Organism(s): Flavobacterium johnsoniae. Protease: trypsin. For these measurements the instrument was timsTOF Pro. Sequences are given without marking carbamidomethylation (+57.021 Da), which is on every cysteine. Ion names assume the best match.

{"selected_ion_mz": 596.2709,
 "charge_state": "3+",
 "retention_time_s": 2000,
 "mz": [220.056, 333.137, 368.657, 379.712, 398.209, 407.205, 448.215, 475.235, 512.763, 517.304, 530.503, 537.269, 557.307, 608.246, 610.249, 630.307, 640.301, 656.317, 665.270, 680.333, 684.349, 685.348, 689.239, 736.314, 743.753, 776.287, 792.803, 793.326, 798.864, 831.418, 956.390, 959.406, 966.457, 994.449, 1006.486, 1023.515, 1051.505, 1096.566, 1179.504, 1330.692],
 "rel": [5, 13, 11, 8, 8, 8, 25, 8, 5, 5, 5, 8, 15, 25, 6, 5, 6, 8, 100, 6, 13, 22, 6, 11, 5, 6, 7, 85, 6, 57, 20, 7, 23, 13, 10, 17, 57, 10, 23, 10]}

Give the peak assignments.
448.215 = y4, 608.246 = y5 +C, 665.270 = y6 +G, 333.137 = y6^2+, 736.314 = y7 +A, 368.657 = y7^2+, 793.326 = y8 +G, 956.390 = y9 +Y, 684.349 = b6, 831.418 = b7 +F, 1051.505 = b9 +YG, 407.205 = b7-H2O^2+

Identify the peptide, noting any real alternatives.
#1 NATHLFFYGAGCGTDR (confidence 99%)

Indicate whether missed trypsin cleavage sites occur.
The peptide contains none.

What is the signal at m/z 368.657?
The ion at m/z 368.657 is y7^2+, corresponding to the last 7 residues (AGCGTDR), charge 2+.

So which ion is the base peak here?
The peak at m/z 665.270 is assigned to y6, which represents the last 6 residues (GCGTDR), charge 1+.

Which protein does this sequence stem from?
BadF-type ATPase (SAMN05444388_10259, A0A1M6XRI9), residues 58 to 73 (not unique: other genes encoding it, 1).